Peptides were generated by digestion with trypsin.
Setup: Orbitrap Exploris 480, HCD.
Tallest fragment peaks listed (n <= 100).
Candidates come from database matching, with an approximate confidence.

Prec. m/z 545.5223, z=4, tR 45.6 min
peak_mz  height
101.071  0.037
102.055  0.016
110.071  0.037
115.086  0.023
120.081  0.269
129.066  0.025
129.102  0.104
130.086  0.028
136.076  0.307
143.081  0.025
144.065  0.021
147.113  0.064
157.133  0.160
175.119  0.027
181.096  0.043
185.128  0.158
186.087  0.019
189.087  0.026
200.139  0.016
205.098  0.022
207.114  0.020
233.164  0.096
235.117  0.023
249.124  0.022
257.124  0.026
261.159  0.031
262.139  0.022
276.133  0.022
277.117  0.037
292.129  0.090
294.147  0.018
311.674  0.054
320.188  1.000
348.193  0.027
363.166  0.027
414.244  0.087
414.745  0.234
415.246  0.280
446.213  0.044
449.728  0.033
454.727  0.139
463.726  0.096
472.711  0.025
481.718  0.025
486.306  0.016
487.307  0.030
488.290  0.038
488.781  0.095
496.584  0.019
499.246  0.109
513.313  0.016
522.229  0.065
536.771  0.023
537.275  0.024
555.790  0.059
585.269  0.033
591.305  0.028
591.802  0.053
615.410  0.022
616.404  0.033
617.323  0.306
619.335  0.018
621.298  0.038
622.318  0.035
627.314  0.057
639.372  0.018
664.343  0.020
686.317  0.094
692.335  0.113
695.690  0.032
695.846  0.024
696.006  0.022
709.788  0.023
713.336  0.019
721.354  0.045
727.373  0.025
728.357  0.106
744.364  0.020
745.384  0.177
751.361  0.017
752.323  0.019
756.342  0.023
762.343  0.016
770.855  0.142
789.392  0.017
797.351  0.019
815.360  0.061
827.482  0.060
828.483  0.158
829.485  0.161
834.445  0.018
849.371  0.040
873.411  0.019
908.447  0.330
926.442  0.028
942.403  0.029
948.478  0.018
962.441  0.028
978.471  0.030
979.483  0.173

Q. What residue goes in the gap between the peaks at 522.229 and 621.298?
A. Taking the difference yields 99.069, in agreement with valine (V), residue mass 99.068.

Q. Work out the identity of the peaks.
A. 102.055 (immonium E); 110.071 (immonium H); 136.076 (immonium Y); 157.133 (int. AL-28); 175.119 (y1); 185.128 (int. AL); 235.117 (int. PH); 311.674 (y5-17^2); 320.188 (y5^2); 454.727 (b8-18^2); 463.726 (b8^2); 496.584 (y13^3); 499.246 (b9^2); 522.229 (b4); 555.790 (b10^2); 591.305 (b11^2); 591.802 (y10^2); 621.298 (b5); 627.314 (y11^2); 639.372 (y5); 664.343 (a6); 692.335 (b6); 695.846 (y12^2); 713.336 (b13^2); 744.364 (y13^2); 762.343 (b14-17^2); 770.855 (b14^2); 789.392 (b7); 908.447 (b8-18); 926.442 (b8); 979.483 (b9-18)

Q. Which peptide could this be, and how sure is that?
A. RSYDVAPHALAEDDPRNPR
Match probability: 99%
Likely also present: GAFETYQM[+15.9949]K/2 at m/z 545.75, with 129.066 (b2); 147.113 (y1); 276.133 (b3); 294.147 (y2); 585.269 (y4); 686.317 (y5); 797.351 (b7); 815.360 (y6)